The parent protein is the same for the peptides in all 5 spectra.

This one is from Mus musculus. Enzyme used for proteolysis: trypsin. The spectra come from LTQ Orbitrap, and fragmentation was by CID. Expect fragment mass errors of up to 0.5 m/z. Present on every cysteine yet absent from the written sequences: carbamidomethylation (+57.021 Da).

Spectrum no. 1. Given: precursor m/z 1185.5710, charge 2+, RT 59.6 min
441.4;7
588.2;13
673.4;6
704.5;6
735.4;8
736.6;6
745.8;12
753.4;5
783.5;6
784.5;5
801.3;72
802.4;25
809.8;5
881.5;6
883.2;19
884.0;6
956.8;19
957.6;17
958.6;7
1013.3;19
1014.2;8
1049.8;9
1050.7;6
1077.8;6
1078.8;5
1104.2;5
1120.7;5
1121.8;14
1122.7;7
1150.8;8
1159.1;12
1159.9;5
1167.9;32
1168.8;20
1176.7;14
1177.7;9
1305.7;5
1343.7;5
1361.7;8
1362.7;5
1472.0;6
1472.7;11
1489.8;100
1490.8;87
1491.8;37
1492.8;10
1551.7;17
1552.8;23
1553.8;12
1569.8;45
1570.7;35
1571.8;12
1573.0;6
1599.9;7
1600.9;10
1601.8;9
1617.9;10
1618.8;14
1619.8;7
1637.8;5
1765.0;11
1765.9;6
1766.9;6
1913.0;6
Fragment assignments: 704.5: y6 | 801.3: y7 +P | 1120.7: y9 +YR | 1305.7: y11 +QG | 1489.8: y13 +PS | 745.8: y13(2+) | 1617.9: y14 +Q | 1765.0: y15 +F | 883.2: y15(2+) | 956.8: y16(2+) +F | 1013.3: y17(2+) +I | 1077.8: y18(2+) +E | 753.4: b6 | 881.5: b7 +Q | 1569.8: b13 | 783.5: y7-H2O | 1472.7: y13-NH3 | 1599.9: y14-H2O | 441.4: b4-H2O | 588.2: b5-H2O | 735.4: b6-H2O | 1551.7: b13-H2O | 1552.8: b13-NH3 | 1176.7: precursor-H2O(2+) | 802.4: y7 isotope | 1490.8: y13 isotope | 1553.8: b13-NH3 isotope | 1570.7: b13 isotope | 1765.9: y15 isotope
Candidate peptides: {"ESEIFFQPSQGYRPPPFSEK": "99%"}

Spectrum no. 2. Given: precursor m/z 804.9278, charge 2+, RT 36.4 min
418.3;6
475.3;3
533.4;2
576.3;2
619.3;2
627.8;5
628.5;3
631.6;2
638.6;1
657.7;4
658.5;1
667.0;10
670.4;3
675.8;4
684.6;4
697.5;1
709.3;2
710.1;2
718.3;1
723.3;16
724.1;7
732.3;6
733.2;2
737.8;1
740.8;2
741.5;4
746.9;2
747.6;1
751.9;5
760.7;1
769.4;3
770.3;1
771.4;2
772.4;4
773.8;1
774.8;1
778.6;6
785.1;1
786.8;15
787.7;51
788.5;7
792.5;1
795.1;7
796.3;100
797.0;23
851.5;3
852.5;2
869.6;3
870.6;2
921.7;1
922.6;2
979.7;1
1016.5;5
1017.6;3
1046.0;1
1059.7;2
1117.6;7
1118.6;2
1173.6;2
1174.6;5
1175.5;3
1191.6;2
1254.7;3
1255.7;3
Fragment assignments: 418.3: y4 | 670.4: y6 +HD | 741.5: y7 +A | 869.6: y8 +Q | 1016.5: y9 +F | 1117.6: y10 +T | 1254.7: y11 +H | 627.8: y11(2+) | 684.6: y12(2+) +I | 1191.6: b10 | 475.3: b4-NH3 | 576.3: b5-NH3 | 1174.6: b10-NH3 | 723.3: b6-NH3 or y7-H2O | 796.3: precursor-H2O(2+) | 870.6: y8 isotope | 1017.6: y9 isotope | 1118.6: y10 isotope | 1175.5: b10-NH3 isotope
Candidate peptides: {"QLIHTFQAHDSAIK": "99%"}

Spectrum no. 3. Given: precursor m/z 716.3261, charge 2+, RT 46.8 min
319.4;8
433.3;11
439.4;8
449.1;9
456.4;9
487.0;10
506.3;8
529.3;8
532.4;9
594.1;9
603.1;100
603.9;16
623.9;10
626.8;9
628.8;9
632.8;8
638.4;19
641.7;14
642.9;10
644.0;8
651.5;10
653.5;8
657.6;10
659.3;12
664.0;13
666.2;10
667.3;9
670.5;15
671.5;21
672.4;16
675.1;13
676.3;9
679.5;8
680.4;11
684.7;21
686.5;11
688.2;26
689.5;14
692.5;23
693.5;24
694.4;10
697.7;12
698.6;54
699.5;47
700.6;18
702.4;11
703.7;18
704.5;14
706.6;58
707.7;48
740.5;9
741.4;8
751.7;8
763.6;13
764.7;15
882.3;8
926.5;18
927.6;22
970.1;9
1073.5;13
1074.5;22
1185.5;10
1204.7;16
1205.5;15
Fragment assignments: 319.4: y3 +ATK | 433.3: y4 +N | 532.4: y5 +V | 692.5: y6 +C | 763.6: y7 +A | 926.5: y8 +Y | 1073.5: y9 +M[Oxidation] | 1204.7: y10 +M | 603.1: y10(2+) | 506.3: b4 | 740.5: b6 +YA | 651.5: b5-H2O | 882.3: b7-H2O
Candidate peptides: {"NIMM[Oxidation]YACVNATK": "95%"}

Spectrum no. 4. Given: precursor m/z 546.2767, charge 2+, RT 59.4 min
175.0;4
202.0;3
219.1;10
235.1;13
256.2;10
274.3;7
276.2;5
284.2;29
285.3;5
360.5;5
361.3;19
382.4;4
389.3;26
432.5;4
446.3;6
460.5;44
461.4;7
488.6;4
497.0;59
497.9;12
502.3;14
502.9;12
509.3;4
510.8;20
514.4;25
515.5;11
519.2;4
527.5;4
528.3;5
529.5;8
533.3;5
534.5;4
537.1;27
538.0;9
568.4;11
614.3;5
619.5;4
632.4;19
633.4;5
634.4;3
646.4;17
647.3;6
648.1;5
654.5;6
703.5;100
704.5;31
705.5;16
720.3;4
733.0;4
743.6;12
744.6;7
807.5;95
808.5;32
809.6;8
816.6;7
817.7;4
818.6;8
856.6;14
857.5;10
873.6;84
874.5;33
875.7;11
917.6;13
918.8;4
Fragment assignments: 274.3: y2 +VR | 460.5: y3 +W | 646.4: y4 +W | 703.5: y5 +G | 816.6: y6 +I | 873.6: y7 +G | 219.1: b2 +AM[Oxidation] | 276.2: b3 +G | 389.3: b4 +I | 446.3: b5 +G | 632.4: b6 +W | 818.6: b7 +W | 917.6: b8 +V | 256.2: y2-H2O | 856.6: y7-NH3 | 614.3: b6-H2O | 361.3: a4 | 461.4: y3 isotope | 633.4: b6 isotope | 647.3: y4 isotope | 704.5: y5 isotope | 817.7: y6 isotope | 857.5: y7-NH3 isotope | 874.5: y7 isotope | 918.8: b8 isotope
Candidate peptides: {"AM[Oxidation]GIGWWVR": "99%"}

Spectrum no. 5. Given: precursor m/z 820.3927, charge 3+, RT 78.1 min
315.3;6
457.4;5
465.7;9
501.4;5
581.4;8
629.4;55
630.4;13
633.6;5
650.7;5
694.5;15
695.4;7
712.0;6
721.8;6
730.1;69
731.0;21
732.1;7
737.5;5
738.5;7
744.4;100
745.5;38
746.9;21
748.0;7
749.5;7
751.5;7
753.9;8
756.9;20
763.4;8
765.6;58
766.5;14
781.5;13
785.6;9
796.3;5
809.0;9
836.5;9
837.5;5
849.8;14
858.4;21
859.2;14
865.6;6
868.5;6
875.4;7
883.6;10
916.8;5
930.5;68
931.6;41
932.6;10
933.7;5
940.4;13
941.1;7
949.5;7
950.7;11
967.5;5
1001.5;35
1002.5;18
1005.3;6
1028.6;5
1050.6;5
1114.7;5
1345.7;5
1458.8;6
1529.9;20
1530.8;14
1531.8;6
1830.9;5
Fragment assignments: 629.4: y5 | 315.3: y5(2+) | 744.4: y6 +D | 930.5: y7 +W | 465.7: y7(2+) | 1001.5: y8 +A | 501.4: y8(2+) | 1114.7: y9 +L | 746.9: y12(2+) +TYN | 883.6: y15(2+) +SSV | 940.4: y16(2+) +L | 581.4: b5 | 694.5: b6 +L | 781.5: b7 +S | 868.5: b8 +S | 967.5: b9 +V | 1345.7: b12 +TYN | 1458.8: b13 +L | 730.1: b13(2+) | 1529.9: b14 +A | 765.6: b14(2+) | 858.4: b15(2+) +W | 1830.9: b16 +D | 1028.6: b18(2+) +PQ | 763.4: b7-H2O | 949.5: b9-H2O | 1050.6: b10-H2O | 849.8: b15-H2O(2+) | 630.4: y5 isotope | 695.4: b6 isotope | 745.5: y6 isotope | 931.6: y7 isotope | 1002.5: y8 isotope | 1530.8: b14 isotope
Candidate peptides: {"TGQFFLSSVTYNLAWDPQDNR": "99%"}

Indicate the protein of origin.
DmX-like protein 2 (Dmxl2, Q8BPN8).